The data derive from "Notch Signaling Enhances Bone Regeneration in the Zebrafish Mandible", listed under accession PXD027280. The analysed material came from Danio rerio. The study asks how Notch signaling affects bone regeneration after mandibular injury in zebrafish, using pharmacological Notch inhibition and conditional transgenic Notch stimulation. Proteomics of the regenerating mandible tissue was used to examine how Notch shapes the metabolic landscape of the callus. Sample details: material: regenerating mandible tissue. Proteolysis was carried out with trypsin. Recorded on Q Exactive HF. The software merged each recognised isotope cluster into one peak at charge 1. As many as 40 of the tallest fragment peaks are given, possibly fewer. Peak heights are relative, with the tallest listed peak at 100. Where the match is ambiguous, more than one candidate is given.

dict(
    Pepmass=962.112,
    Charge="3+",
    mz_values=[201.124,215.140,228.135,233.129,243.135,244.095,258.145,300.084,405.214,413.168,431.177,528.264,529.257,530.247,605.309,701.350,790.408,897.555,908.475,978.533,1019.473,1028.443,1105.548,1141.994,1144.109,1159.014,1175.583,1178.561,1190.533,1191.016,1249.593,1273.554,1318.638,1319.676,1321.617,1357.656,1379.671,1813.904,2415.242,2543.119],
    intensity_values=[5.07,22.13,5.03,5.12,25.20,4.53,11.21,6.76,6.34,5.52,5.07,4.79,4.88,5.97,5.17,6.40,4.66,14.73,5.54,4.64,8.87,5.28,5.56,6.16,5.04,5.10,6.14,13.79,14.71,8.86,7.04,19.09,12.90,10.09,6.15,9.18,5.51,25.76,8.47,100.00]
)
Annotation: a2 215.140, b2 243.135, y4-NH3 529.257, y6 790.408, y17++ 1019.473, y19++ 1141.994, y9 1178.561, y10 1249.593, y22++ 1321.617, y21 2543.119
Candidate: EIVPYNMAHNAEHEAC[Carbamidomethyl]DLLMEIER
Probability correct: 90%
Close rivals: none
Modified residues: carbamidomethylation on C16
Monoisotopic mass: 2883.2990 Da
Explained intensity: 45%
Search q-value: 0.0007
From protein: 26S proteasome non-ATPase regulatory subunit 2 (psmd2, Q6PHK7)
Position in protein: 180-203
Taxon: Danio rerio